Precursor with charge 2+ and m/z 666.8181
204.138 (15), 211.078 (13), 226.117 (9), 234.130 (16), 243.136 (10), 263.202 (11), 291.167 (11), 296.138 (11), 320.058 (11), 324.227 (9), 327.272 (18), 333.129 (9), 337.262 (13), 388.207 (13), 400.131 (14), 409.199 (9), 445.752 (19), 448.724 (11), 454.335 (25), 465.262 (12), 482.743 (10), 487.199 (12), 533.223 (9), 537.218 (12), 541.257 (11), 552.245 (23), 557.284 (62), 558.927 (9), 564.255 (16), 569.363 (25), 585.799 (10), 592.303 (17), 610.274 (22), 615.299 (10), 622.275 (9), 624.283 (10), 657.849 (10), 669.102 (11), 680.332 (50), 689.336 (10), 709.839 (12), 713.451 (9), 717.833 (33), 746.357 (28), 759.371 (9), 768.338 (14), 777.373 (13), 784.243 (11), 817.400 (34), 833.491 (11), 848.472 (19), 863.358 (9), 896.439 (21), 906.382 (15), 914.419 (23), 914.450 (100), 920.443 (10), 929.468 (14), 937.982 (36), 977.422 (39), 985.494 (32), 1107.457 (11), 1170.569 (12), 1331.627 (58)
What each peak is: 689.34 [y6] | 746.36 [y7] | 906.38 [y8] | 977.42 [y9] | 610.27 [y11(2+)] | 541.26 [y5-17]
Possible sequences:
1) LLEAC[Carbamidomethyl]GMPQDAK	90%
Modifications: carbamidomethylation on C5
Explained intensity: 11%
Backbone bonds with an ion: 5 of 11
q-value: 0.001
Species: Caulobacter vibrioides
Precursor neutral mass: 1331.622 Da
Order not fixed by the main ion series: L2-E3, M7-K12

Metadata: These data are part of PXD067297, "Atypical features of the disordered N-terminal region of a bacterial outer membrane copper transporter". Taxonomy: Caulobacter vibrioides NA1000. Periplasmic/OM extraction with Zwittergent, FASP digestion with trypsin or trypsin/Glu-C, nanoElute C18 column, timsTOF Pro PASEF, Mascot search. Sample details: strain: NA1000; medium: PYE. The protein sample was treated with trypsin for digestion. Recorded on timsTOF Pro.